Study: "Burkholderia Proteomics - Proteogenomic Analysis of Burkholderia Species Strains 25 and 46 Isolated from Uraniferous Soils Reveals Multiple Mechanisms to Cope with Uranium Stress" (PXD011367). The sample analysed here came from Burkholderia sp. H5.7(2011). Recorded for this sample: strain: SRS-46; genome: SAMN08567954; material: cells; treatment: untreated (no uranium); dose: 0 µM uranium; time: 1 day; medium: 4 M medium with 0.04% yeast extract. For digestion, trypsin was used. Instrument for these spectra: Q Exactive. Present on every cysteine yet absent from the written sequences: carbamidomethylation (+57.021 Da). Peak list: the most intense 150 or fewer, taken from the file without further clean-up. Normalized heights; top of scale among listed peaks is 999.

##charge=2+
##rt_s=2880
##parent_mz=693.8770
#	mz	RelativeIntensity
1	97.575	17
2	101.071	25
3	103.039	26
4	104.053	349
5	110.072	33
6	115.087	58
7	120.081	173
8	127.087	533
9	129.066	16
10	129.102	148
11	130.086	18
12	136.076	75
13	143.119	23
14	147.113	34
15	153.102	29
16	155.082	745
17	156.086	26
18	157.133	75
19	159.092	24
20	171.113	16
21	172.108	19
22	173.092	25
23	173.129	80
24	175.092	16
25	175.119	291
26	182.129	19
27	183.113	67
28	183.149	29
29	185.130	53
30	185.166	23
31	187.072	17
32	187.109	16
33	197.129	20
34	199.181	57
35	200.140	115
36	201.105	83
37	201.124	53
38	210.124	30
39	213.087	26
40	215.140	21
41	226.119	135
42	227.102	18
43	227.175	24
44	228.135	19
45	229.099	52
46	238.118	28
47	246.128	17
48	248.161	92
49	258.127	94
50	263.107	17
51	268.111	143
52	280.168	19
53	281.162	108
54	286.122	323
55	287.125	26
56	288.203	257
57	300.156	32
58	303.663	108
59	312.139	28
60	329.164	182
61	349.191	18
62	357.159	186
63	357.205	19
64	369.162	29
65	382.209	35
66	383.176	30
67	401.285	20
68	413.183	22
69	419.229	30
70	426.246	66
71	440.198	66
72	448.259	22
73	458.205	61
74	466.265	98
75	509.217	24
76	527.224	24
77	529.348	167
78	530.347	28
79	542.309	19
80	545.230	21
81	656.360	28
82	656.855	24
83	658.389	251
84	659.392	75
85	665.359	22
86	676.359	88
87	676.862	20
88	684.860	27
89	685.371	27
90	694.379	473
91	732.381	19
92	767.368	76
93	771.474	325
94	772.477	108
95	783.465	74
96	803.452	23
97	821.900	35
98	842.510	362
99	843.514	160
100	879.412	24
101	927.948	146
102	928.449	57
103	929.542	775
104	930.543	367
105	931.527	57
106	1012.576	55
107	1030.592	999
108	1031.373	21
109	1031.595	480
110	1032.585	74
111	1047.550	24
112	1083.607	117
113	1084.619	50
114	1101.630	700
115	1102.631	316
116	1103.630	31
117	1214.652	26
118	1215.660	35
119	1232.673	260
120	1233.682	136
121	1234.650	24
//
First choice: GPMATSALEQLLR
Estimated confidence: 99%
PTMs: none | Elemental formula: C59H103N17O19S | Observed mass: 1385.739 Da | Order not fixed by the main ion series: none
Ions assigned: Imm-Q (101.07), Imm-M (104.05), a(2) (127.09), b(2) (155.08), b(2) isotope (156.09), internal AL-CO (157.13), internal AT (173.09), y(1) (175.12), internal AL (185.13), internal LL-CO (199.18), internal PM-CO (201.11), internal LL (227.18), internal PM (229.10), a(3) (258.13), b(3)-H2O (268.11), b(3) (286.12), b(3) isotope (287.13), y(2) (288.20), a(4) (329.16), b(4) (357.16), y(3) (401.29), b(5)-H2O (440.20), b(5) (458.21), b(6)-H2O (527.22), y(4) (529.35), y(4) isotope (530.35), y(10)-H2O²⁺ (542.31), y(12)-H2O²⁺ (656.36), y(5) (658.39), y(5) isotope (659.39), y(12)²⁺ (665.36), y(6) (771.47), y(6) isotope (772.48), y(7) (842.51), y(7) isotope (843.51), y(8) (929.54), y(8) isotope (930.54), y(9)-H2O (1012.58), y(9) (1030.59), y(9) isotope (1031.60), y(10)-H2O (1083.61), y(10)-H2O isotope (1084.62), y(10) (1101.63), y(10) isotope (1102.63), y(10) 2nd isotope (1103.63), y(11)-H2O (1214.65), y(11)-H2O isotope (1215.66), y(11) (1232.67), y(11) isotope (1233.68)